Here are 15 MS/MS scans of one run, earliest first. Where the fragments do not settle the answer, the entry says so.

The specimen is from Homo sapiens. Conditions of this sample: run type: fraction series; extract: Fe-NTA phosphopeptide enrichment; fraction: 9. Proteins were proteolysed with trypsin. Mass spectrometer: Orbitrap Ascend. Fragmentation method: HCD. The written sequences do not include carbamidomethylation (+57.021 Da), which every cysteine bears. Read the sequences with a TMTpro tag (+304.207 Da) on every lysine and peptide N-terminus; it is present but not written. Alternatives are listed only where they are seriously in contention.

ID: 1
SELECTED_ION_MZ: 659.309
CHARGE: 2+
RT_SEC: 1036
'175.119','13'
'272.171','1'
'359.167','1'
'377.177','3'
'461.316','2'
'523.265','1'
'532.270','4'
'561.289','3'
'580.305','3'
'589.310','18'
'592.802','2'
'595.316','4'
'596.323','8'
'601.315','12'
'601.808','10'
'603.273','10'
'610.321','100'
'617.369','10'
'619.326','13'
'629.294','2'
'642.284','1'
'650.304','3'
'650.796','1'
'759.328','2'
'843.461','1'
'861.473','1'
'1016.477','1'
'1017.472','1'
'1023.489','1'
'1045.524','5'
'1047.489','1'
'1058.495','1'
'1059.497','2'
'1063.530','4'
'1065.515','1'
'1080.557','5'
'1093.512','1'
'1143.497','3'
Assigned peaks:
175.119 y1
377.177 y3
603.273 y5
461.316 b1
1143.497 b7
359.167 y3-18
759.328 y7-98
617.369 b3-98
843.461 b5-98
1045.524 b7-98
523.265 b7-98^2
610.321 prec-98^2
650.304 prec-18^2
650.796 prec-17^2
Plausible peptides:
1. RSS[Phospho]PESDR | 0.80
2. RS[Phospho]SPESDR | 0.20
These differ only in where the modification sits.

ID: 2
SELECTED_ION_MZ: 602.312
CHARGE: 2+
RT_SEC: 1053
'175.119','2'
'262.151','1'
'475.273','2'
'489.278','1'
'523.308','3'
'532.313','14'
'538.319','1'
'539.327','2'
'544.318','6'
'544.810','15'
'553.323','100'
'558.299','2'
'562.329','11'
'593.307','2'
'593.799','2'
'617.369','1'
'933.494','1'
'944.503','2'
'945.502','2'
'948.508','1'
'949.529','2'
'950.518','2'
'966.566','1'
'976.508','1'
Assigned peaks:
175.119 y1
262.151 y2
489.278 y4
558.299 y5-98
617.369 b3-98
553.323 prec-98^2
593.307 prec-18^2
593.799 prec-17^2
Plausible peptides:
1. SRS[Phospho]VQSR | 0.70
2. S[Phospho]RSVQSR | 0.25
These differ only in where the modification sits.

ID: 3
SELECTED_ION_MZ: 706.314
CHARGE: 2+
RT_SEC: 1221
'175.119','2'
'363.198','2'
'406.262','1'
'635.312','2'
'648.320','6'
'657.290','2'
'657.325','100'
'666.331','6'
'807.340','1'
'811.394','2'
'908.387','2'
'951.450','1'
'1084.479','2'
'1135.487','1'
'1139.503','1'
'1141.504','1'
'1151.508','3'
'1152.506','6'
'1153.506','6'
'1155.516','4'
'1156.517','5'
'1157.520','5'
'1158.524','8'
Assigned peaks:
175.119 y1
363.198 y3
406.262 b1
811.394 b5
807.340 y8-98
908.387 y9-98
951.450 b7-98
657.325 prec-98^2
Plausible peptides:
1. TTGSCAS[Phospho]TSR | 0.95

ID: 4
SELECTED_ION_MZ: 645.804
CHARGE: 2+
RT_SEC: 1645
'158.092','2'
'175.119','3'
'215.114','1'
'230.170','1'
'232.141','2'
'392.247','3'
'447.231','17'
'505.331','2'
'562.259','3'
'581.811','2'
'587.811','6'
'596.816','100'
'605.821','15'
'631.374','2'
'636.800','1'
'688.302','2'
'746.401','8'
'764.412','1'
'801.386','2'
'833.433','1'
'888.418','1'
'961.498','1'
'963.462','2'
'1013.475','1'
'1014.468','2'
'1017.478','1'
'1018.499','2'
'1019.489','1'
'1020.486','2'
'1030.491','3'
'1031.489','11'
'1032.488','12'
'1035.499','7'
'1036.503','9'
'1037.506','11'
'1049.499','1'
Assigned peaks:
175.119 y1
232.141 y2
447.231 y4
562.259 y5
392.247 b1
505.331 b2
158.092 y1-17
215.114 y2-17
688.302 y7-98
801.386 y8-98
631.374 b4-98
746.401 b5-98
833.433 b6-98
961.498 b7-98
596.816 prec-98^2
636.800 prec-18^2
Plausible peptides:
1. SIGS[Phospho]DSQGR | 0.99

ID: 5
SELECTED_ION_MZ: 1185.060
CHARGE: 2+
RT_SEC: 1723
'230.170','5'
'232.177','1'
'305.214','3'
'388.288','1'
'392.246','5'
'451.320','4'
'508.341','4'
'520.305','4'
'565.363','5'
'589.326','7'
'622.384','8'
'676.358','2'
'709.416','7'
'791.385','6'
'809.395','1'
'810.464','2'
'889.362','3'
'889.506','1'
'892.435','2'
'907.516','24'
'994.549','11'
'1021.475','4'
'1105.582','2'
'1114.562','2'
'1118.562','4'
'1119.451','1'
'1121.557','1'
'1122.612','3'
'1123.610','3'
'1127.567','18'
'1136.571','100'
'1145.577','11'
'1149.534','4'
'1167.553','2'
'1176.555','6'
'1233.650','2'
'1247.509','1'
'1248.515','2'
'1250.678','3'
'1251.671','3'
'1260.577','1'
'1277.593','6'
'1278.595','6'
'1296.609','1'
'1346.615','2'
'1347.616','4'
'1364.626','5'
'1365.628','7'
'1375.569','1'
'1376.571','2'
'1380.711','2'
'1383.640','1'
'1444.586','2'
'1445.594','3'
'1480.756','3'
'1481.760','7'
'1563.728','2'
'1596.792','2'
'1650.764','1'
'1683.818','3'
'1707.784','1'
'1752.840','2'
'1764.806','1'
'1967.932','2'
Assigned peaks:
451.320 y1
508.341 y2
565.363 y3
622.384 y4
709.416 y5
810.464 y6
907.516 y7
994.549 y8
1122.612 y9
1480.756 y12
392.246 b1
520.305 b2
889.362 b5
1119.451 b7
1247.509 b8
1375.569 b9
889.506 y7-18
1105.582 y9-17
1233.650 y10-17
589.326 b3-98
676.358 b4-98
791.385 b5-98
892.435 b6-98
1021.475 b7-98
1149.534 b8-98
1277.593 b9-98
1364.626 b10-98
1444.586 b10-18
1176.555 prec-17^2
305.214 intact tag
1123.610 y9 M+1
1248.515 b8 M+1
1278.595 b9-98 M+1
1365.628 b10-98 M+1
1376.571 b9 M+1
1445.594 b10-18 M+1
Plausible peptides:
1. SQS[Phospho]SDTEQQSPTSGGGK | 0.80
2. SQSS[Phospho]DTEQQSPTSGGGK | 0.20
These differ only in where the modification sits.

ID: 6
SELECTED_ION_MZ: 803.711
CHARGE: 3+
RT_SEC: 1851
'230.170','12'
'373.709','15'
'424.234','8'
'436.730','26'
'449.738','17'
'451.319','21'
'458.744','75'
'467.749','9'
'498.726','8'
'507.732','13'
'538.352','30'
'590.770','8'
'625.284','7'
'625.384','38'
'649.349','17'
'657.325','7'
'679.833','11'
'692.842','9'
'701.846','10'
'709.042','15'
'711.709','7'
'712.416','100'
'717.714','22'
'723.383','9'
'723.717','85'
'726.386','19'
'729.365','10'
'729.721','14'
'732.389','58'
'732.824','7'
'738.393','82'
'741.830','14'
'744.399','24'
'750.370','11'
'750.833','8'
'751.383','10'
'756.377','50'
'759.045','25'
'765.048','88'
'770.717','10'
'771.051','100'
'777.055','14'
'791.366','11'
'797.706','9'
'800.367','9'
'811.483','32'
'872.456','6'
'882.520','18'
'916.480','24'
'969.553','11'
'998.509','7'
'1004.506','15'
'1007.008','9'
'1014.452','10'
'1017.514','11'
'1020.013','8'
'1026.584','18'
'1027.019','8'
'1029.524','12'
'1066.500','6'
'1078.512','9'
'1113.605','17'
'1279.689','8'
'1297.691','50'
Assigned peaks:
451.319 y1
538.352 y2
625.384 y3
712.416 y4
811.483 y5
882.520 y6
969.553 y7
1113.605 y9
1297.691 y11
649.349 y11^2
729.365 b3
1279.689 y11-18
373.709 b4-98^2
424.234 b5-98^2
1014.452 b6-98
507.732 b6-98^2
750.833 b12-98^2
800.367 b13-98^2
771.051 prec-98^3
797.706 prec-18^3
Plausible peptides:
1. T[Phospho]SRDTS[Phospho]PSSGSAVSSSK | 0.55
2. TS[Phospho]RDTS[Phospho]PSSGSAVSSSK | 0.40
These differ only in where the modification sits.

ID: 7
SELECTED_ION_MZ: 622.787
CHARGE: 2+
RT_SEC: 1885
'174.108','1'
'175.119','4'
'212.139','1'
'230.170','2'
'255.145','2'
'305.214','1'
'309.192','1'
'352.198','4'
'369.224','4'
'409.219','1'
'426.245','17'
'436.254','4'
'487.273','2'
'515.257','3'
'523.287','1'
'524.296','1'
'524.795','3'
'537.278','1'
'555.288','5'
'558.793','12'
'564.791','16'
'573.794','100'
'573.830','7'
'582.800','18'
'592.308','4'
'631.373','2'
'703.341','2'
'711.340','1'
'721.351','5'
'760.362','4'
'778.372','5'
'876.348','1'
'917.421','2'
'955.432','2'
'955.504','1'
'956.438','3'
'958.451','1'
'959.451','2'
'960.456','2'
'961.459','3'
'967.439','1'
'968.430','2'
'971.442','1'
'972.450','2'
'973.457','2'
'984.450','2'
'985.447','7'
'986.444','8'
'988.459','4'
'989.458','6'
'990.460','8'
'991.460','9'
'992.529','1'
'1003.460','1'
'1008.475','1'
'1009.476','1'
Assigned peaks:
175.119 y1
369.224 y3
426.245 y4
555.288 y5
436.254 b1
523.287 b2
876.348 b5
255.145 y2-17
352.198 y3-17
409.219 y4-17
537.278 y5-18
711.340 y7-98
592.308 b3-98
721.351 b4-98
778.372 b5-98
573.794 prec-98^2
305.214 intact tag
Plausible peptides:
1. MSS[Phospho]EGPPR | 0.98

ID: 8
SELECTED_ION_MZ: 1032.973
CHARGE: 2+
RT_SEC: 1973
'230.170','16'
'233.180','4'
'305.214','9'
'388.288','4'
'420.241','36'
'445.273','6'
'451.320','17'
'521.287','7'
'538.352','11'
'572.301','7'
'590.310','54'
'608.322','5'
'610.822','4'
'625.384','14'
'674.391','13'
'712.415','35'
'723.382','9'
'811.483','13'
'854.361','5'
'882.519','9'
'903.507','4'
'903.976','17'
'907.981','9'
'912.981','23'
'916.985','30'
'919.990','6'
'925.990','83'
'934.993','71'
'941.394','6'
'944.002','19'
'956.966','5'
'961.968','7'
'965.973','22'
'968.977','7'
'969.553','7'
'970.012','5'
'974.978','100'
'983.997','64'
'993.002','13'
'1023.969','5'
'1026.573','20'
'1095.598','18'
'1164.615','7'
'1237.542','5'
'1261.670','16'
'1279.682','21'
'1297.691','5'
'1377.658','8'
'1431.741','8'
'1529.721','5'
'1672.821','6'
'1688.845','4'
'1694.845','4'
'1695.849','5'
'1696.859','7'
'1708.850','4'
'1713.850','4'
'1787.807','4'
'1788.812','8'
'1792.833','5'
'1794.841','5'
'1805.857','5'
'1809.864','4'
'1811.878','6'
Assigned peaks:
451.320 y1
538.352 y2
625.384 y3
712.415 y4
811.483 y5
882.519 y6
969.553 y7
1026.573 y8
1377.658 y11
420.241 b1
521.287 b2
1095.598 y9-98
1279.682 y11-98
590.310 b3-98
854.361 b5-18
941.394 b6-98
1023.969 prec-18^2
305.214 intact tag
Plausible peptides:
1. DTS[Phospho]PSS[Phospho]GSAVSSSK | 0.80
2. DTS[Phospho]PS[Phospho]SGSAVSSSK | 0.20
These differ only in where the modification sits.

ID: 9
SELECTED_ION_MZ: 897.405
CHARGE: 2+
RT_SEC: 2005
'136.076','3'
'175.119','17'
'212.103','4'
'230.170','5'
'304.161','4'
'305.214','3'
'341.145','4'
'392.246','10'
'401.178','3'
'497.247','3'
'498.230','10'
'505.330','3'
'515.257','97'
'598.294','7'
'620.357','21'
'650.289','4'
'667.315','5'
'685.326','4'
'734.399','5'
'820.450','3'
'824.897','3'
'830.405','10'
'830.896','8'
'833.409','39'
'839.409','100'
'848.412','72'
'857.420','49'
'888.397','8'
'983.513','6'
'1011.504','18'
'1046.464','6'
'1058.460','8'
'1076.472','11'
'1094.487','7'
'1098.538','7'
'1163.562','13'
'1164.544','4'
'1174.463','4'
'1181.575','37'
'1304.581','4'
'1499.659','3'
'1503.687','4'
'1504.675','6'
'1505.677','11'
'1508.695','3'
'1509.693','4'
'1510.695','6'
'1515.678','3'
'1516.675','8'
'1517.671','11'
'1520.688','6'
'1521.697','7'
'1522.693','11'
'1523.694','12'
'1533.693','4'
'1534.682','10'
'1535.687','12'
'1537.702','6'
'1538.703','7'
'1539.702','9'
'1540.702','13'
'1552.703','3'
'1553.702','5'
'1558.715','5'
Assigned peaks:
175.119 y1
304.161 y2
515.257 y4
392.246 b1
505.330 b2
620.357 b3
734.399 b4
1011.504 b6
1098.538 b7
401.178 y3-17
497.247 y4-18
498.230 y4-17
598.294 y5-98
685.326 y6-98
1076.472 y9-98
1304.581 y11-98
1181.575 b8-98
983.513 a6
848.412 prec-98^2
888.397 prec-18^2
212.103 PN internal
341.145 PNE internal
136.076 imm. Y
305.214 intact tag
Plausible peptides:
1. SLDNNYST[Phospho]PNER | 0.99

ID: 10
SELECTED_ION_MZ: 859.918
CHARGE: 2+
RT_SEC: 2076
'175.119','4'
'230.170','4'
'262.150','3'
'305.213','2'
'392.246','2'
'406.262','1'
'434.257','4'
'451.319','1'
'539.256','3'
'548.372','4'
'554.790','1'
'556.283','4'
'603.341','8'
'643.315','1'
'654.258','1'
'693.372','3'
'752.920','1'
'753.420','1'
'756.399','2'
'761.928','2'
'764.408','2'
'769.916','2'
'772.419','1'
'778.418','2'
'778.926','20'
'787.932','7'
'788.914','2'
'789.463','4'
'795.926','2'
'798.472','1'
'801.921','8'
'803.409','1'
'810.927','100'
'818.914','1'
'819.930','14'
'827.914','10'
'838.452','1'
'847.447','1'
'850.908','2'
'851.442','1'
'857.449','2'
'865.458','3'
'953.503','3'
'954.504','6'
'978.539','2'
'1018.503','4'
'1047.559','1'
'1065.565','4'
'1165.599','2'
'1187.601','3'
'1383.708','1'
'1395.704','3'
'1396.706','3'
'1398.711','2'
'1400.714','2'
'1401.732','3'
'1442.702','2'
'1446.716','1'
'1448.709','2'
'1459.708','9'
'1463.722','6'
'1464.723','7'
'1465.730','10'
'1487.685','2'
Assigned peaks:
175.119 y1
262.150 y2
654.258 y6
434.257 b1
693.372 b4
764.408 b5
865.458 b6
978.539 b7
1065.565 b8
556.283 y6-98
643.315 y7-98
756.399 y8-98
857.449 y9-98
1187.601 y13-98
847.447 b6-18
1047.559 b8-18
406.262 a1
810.927 prec-98^2
850.908 prec-18^2
305.213 intact tag
Plausible peptides:
1. ETSAATLSPGAS[Phospho]SR | 0.90
2. ETSAATLSPGASS[Phospho]R | 0.05
These differ only in where the modification sits.

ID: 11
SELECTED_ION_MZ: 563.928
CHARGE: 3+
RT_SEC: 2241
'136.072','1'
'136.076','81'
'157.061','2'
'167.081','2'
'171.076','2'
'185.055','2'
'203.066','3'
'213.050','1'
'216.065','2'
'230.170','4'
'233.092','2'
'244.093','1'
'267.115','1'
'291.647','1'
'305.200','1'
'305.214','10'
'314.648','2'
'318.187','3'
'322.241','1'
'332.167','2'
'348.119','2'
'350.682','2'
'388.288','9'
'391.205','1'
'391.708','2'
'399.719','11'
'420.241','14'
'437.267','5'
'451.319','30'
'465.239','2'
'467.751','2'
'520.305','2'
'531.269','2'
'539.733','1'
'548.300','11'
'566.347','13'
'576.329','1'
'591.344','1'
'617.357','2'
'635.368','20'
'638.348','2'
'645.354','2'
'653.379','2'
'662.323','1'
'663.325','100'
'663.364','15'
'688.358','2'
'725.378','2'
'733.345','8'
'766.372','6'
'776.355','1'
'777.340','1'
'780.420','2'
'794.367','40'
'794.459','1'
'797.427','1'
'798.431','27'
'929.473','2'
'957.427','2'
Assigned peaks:
451.319 y1
566.347 y2
733.345 y3
420.241 b1
548.300 b2
663.325 b3
794.367 b4
957.427 b5
635.368 y3-98
318.187 y3-98^2
798.431 y4-98
399.719 y4-98^2
929.473 y5-98
465.239 y5-98^2
776.355 b4-18
777.340 b4-17
520.305 a2
766.372 a4
531.269 prec-98^3
244.093 QD internal
136.076 imm. Y
305.214 intact tag
Plausible peptides:
1. DQDMYS[Phospho]DK | 0.99

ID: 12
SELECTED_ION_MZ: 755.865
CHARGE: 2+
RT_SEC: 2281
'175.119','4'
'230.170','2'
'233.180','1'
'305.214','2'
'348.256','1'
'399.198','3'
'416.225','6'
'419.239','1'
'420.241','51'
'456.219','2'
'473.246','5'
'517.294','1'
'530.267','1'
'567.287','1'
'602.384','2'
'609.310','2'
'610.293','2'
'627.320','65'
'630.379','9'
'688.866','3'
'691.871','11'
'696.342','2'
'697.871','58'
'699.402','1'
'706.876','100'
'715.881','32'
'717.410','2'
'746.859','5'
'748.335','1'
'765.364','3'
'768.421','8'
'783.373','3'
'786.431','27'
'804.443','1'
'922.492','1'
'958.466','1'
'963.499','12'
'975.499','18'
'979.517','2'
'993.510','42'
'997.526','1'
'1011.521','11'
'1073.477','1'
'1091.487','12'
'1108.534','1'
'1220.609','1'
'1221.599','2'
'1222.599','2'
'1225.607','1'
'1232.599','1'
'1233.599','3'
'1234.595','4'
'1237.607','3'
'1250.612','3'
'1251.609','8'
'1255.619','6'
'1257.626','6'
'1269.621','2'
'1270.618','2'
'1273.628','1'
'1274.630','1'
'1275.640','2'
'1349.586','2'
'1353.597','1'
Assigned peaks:
175.119 y1
416.225 y4
473.246 y5
530.267 y6
627.320 y7
1091.487 y11
420.241 b1
517.294 b2
630.379 b3
717.410 b4
399.198 y4-17
456.219 y5-17
609.310 y7-18
610.293 y7-17
696.342 y8-98
783.373 y9-98
993.510 y11-98
1073.477 y11-18
699.402 b4-18
786.431 b5-98
997.526 b8-98
602.384 a3
706.876 prec-98^2
746.859 prec-18^2
305.214 intact tag
Plausible peptides:
1. DPLSS[Phospho]PGGPGSR | 0.99

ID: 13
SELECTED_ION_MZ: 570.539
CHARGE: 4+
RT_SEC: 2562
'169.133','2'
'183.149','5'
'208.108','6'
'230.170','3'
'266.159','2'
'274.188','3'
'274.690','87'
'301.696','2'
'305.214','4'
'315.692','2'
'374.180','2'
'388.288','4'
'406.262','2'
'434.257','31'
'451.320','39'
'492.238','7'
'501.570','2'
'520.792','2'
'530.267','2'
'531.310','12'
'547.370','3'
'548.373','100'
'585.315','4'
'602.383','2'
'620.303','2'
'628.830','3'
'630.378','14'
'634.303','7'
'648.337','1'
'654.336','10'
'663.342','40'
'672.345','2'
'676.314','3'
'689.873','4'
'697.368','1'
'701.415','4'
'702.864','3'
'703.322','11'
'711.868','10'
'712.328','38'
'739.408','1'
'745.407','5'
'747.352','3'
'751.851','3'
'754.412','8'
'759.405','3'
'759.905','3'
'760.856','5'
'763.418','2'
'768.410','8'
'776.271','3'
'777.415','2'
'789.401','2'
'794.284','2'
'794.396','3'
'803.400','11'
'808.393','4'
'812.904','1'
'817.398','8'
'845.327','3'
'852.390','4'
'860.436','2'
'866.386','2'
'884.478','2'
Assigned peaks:
451.320 y1
548.373 y2
274.690 y2^2
434.257 b1
531.310 b2
630.378 b3
701.415 b4
634.303 b8^2
866.386 b12^2
884.478 b6-98
520.792 b7-98^2
585.315 b8-98^2
628.830 b9-98^2
712.328 b10-98^2
760.856 b11-98^2
817.398 b12-98^2
406.262 a1
602.383 a3
305.214 intact tag
Plausible peptides:
1. EPVANS[Phospho]RESS[Phospho]PLPK | 0.95
2. EPVANS[Phospho]RES[Phospho]SPLPK | 0.05
These differ only in where the modification sits.

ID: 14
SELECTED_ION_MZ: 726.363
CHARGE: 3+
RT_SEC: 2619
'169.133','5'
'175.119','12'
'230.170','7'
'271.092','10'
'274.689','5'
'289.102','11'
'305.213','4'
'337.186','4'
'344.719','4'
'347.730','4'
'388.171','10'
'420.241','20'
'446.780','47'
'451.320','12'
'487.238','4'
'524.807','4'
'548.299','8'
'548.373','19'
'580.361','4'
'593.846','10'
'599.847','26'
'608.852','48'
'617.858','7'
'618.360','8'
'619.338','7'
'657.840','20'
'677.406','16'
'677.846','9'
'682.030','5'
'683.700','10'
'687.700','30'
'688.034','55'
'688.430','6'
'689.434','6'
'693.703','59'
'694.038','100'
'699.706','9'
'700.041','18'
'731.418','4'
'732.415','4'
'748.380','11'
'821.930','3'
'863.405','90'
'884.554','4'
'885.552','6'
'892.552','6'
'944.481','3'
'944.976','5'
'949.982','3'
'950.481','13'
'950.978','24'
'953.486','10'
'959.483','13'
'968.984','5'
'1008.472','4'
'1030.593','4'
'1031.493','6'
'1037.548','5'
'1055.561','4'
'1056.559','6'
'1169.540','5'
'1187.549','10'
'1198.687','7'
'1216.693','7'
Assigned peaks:
175.119 y1
347.730 y3^2
892.552 y5
446.780 y5^2
657.840 y9^2
420.241 b1
548.299 b2
619.338 b3
748.380 b4
863.405 b5
1031.493 b7
524.807 y7-98^2
1216.693 y9-98
608.852 y9-98^2
1187.549 b9-98
693.703 prec-98^3
305.213 intact tag
694.038 prec-98^3 M+1
Plausible peptides:
1. DQAEDPASS[Phospho]PTSKR | 0.85
2. DQAEDPAS[Phospho]SPTSKR | 0.15
These differ only in where the modification sits.

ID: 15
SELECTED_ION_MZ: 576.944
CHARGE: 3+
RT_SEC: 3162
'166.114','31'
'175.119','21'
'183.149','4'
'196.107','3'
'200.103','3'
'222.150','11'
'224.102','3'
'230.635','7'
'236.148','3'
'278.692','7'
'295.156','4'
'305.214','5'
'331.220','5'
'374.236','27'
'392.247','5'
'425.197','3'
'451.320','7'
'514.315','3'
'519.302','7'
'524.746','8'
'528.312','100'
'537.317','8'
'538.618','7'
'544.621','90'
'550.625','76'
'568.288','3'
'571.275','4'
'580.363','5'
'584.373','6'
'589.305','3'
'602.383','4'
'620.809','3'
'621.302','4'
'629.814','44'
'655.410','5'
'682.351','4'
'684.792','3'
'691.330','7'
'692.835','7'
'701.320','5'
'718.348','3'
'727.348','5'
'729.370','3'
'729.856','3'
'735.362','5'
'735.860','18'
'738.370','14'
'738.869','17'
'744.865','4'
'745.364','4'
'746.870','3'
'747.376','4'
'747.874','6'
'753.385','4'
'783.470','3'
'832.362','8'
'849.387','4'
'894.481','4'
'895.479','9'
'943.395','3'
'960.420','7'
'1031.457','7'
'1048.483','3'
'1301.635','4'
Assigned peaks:
175.119 y1
331.220 y2
166.114 y2^2
230.635 y3^2
589.305 y4
295.156 y4^2
305.214 intact tag
Plausible peptides:
1. YWRYS[Phospho]EERR | 0.80
2. YWRY[Phospho]SEERR | 0.05
These differ only in where the modification sits.